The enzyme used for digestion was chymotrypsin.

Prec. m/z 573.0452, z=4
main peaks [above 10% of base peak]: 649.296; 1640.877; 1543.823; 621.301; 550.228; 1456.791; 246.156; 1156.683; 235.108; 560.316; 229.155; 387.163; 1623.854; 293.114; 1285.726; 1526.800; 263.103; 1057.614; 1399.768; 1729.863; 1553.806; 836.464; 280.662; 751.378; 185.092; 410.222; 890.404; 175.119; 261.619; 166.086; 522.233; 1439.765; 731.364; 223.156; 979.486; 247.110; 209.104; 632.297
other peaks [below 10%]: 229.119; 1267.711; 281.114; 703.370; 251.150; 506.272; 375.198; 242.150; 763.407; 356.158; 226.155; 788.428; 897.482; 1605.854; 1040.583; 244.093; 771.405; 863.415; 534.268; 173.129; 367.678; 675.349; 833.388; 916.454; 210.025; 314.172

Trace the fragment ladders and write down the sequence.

Precursor neutral mass is 2288.152 Da (m/z 573.0452, charge state 4+).

Stepping through the y ions from the C-terminus, beginning from water plus a proton (19.018):
y1 175.119: +156.101 = R
y2 246.156: +71.037 = A
y3 375.198: +129.042 = E
y5 560.316: +185.118 = possibly G + K (order not shown)
y6 675.349: +115.033 = D
y7 788.428: +113.079 = L/I
y9 1057.614: +269.186 = possibly L/I + R (order not shown)
y10 1156.683: +99.069 = V
y11 1285.726: +129.043 = E
y12 1399.768: +114.042 = N
y13 1456.791: +57.023 = G
y14 1543.823: +87.032 = S
y15 1640.877: +97.054 = P
Interval from the last y ion to the full peptide (MH+): 648.28 = an open gap

b series, reading in from the N-terminus, initial value a proton (1.007):
b? 387.163: +386.156 = an open gap
b? 550.228: +163.065 = Y
b? 649.296: +99.068 = V
b? 833.388: +184.092 = possibly P + S (order not shown)
b? 890.404: +57.016 = G
b? 1729.863: +839.459 = an open gap

Sequence with mass gaps: (386.156 Da)YVPSGNEV(269.186 Da)LD(185.118 Da)EAR. L = Leu or Ile.

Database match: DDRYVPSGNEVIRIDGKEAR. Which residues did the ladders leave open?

386.156: DDR, 386.155 by calculation
269.186: IR, 269.185 by calculation
185.118: GK, 185.116 by calculation
Total: 2288.151 Da calculated, 2288.152 Da from the precursor.

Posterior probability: 99%
Peaks accounted for: [(175.119, "y(1)"), (246.156, "y(2)"), (375.198, "y(3)"), (560.316, "y(5)"), (280.662, "y(5)++"), (675.349, "y(6)"), (788.428, "y(7)"), (1057.614, "y(9)"), (1156.683, "y(10)"), (1285.726, "y(11)"), (1399.768, "y(12)"), (1456.791, "y(13)"), (1543.823, "y(14)"), (1640.877, "y(15)"), (387.163, "b(3)"), (550.228, "b(4)"), (649.296, "b(5)"), (833.388, "b(7)"), (890.404, "b(8)"), (751.378, "b(13)++"), (1729.863, "b(15)"), (771.405, "y(7)-NH3"), (1040.583, "y(9)-NH3"), (1267.711, "y(11)-H2O"), (1439.765, "y(13)-NH3"), (1526.800, "y(14)-NH3"), (763.407, "y(14)-H2O++"), (1623.854, "y(15)-NH3"), (522.233, "a(4)"), (621.301, "a(5)"), (185.092, "PS internal"), (229.119, "EV internal"), (244.093, "NE internal"), (356.158, "PSGN internal"), (534.268, "DRYV internal")]